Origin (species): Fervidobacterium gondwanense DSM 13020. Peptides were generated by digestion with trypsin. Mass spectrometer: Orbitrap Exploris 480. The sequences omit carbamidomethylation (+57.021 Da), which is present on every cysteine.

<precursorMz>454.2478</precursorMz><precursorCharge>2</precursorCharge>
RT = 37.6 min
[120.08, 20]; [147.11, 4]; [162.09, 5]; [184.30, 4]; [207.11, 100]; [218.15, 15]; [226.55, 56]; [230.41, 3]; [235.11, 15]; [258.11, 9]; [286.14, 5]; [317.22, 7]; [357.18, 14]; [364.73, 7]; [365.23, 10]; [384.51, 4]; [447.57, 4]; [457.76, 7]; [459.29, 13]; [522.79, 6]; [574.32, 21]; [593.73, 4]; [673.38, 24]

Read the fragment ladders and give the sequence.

With m/z 454.2478 and charge 2+, the precursor has a neutral mass of 906.481 Da.

y series (read from the C-terminus; start 19.018, water plus a proton):
y1 147.11: +128.09 = K
y2 218.15: +71.04 = A
y3 317.22: +99.07 = V
y5 459.29: +142.07 = a mass that would fit A + A
y6 574.32: +115.03 = D
y7 673.38: +99.06 = V
MH+ minus the last y ion: 234.11 = a gap, perhaps A + Y, or F + S, or H + P

Sequence with mass gaps: <234.11>VD<142.07>VAK.

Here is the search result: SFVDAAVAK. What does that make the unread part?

234.11 Da is SF, whose residues add up to 234.100.
142.07 Da is AA, whose residues add up to 142.074.
Peptide mass: 906.481 Da (calculated).

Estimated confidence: 99%
Assignments:
120.08  Imm-F
147.11  y_1
207.11  a_2
218.15  y_2
235.11  b_2
258.11  internal DAA
286.14  internal VDA
317.22  y_3
357.18  internal VDAA
459.29  y_5
574.32  y_6
673.38  y_7